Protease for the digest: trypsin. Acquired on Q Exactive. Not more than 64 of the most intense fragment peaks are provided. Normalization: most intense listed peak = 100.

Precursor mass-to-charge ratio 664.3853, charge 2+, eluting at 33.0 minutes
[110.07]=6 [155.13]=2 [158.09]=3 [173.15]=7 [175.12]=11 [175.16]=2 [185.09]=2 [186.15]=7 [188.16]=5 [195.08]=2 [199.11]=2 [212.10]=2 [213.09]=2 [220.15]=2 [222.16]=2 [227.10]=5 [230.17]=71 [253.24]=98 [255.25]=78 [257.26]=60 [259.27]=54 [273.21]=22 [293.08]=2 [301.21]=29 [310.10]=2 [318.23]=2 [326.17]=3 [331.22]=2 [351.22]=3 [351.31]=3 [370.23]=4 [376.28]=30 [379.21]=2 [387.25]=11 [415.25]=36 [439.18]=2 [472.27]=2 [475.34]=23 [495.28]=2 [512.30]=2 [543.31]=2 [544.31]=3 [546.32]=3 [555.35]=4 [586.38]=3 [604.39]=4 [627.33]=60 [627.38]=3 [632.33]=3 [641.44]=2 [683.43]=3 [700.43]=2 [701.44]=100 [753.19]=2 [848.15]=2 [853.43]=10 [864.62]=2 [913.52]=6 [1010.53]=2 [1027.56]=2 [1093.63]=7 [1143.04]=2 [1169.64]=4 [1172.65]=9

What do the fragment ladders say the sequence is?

Charge 2+ and m/z 664.3853 put the neutral mass of the precursor at 1326.756 Da.

y ladder from the C-terminus, baseline water + proton = 19.018:
y1 376.28: +357.26 = K(+229.16)
y2 475.34: +99.06 = V
y3 604.39: +129.05 = E
y4 701.44: +97.05 = P
y6 913.52: +212.08 = a gap (could be D + P, in either order)
y7 1027.56: +114.04 = N
Subtract the last y ion from the whole peptide (MH+): 300.20 = A with the terminal +229.16

Beginning at a proton (1.007), read the b ions from the N-terminus:
b1 301.21: +300.20 = A with the terminal +229.16
b2 415.25: +114.04 = N
b3 512.30: +97.05 = P
b4 627.33: +115.03 = D
b6 853.43: +226.10 = a gap (could be E + P, in either order)
(MH+ - H2O) less the final b ion: 456.32 = a gap (could be K(+229.16) + V, in either order)

Peptide match [TMT6plex]-ANPDPEVK[TMT6plex]; calc. mass 1326.755 Da.

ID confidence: 99%
Peak labels: 185.09 is internal PD-CO; 199.11 is internal PE-CO; 212.10 is internal NP; 213.09 is internal PD; 227.10 is internal PE; 230.17 is intact tag; 273.21 is a1; 301.21 is b1; 326.17 is internal PEV; 351.22 is y4²⁺; 376.28 is y1; 387.25 is a2; 415.25 is b2; 439.18 is internal PDPE; 475.34 is y2; 495.28 is b3-NH3; 512.30 is b3; 586.38 is y3-H2O; 604.39 is y3; 627.33 is b4; 683.43 is y4-H2O; 701.44 is y4; 853.43 is b6; 913.52 is y6; 1010.53 is y7-NH3; 1027.56 is y7